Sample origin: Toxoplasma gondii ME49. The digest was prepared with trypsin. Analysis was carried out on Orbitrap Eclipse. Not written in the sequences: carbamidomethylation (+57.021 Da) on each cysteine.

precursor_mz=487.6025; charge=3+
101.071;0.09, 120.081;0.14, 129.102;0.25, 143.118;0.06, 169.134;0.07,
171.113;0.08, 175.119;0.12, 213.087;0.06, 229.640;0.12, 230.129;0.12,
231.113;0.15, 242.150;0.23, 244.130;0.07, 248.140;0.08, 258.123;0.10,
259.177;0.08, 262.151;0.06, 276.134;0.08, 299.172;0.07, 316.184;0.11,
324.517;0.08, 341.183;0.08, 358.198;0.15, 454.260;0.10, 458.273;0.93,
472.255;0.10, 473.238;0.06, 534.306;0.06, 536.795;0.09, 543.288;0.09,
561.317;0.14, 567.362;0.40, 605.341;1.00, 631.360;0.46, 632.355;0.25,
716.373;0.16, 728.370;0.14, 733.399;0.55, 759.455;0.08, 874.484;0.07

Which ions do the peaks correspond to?
mz,ion
175.119,y1 +R
534.306,y4 +VM(+15.99)L
631.360,y5 +P
316.184,y5^2+
759.455,y6 +K
874.484,y7 +D
536.795,y9^2+ +TP
358.198,y9^3+
276.134,b2 +QF
567.362,y5-CH4SO
258.123,b2-H2O
472.255,b4-H2O
473.238,b4-NH3
101.071,a1
248.140,a2
341.183,int(PDK)
120.081,F immonium

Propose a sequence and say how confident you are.
QFLTPDKPVM(+15.99)LR
Match probability: 99%
Runners-up: none in contention
Probable second peptide in the scan: AGLQFPVSR, 2+, precursor 487.77. Ions: b3 242.150, y2 262.151, y4 458.273, y5 605.341, y6 733.399